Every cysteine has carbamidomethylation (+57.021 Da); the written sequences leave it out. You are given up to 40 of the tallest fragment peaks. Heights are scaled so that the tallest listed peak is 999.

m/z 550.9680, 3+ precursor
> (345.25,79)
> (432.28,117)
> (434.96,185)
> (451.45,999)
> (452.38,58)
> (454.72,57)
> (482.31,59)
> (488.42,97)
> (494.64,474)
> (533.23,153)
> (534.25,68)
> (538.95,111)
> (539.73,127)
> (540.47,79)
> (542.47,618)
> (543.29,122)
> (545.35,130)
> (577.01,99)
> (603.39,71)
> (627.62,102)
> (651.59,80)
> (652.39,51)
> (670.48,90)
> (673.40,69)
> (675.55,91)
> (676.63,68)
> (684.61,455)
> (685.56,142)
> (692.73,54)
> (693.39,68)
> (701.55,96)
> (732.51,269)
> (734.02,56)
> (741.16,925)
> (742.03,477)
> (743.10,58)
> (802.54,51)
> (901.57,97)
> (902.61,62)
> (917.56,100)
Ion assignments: 741.16 -> y(11) 2+ | 494.64 -> y(11) 3+ | 684.61 -> y(10) 2+ | 545.35 -> precursor-H2O 3+ | 627.62 -> y(9) 2+ | 917.56 -> b(8)-H2O | 577.01 -> y(8) 2+ | 675.55 -> y(10)-H2O 2+ | 670.48 -> b(11) 2+ | 603.39 -> y(4) | 482.31 -> b(5)-NH3
Peptide call: GILNTWHIIQYHR (highly likely, 95%)
Mods: none | Formula: C77H115N23O18 | Calculated monoisotopic mass: 1649.8790 Da | Mass error: +1.9 ppm | Matched intensity: 36% | Cleavages seen: 6 of 12 | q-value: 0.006 | Source protein: DNA2/NAM7 helicase-like C-terminal domain-containing protein (CHLRE_03g187950v5, A0A2K3DY75) | Location: 469-481 | Protein's organism: Chlamydomonas reinhardtii | Residues whose order the peaks leave open: G1-I2, W6-I9, Q10-Y11, H12-R13

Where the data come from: The sample was sourced from Chlamydomonas reinhardtii. Recorded for this sample: run type: fraction series; strain: UTEX 2337 (cell wall-less); material: whole cells; extract: nuclear extract (CelLytic PN kit); method: size exclusion fractionation (BioSep-SEC-s4000), Orbitrap Fusion; fraction: 27. enzyme=trypsin. Expect fragment mass errors of up to 0.5 m/z.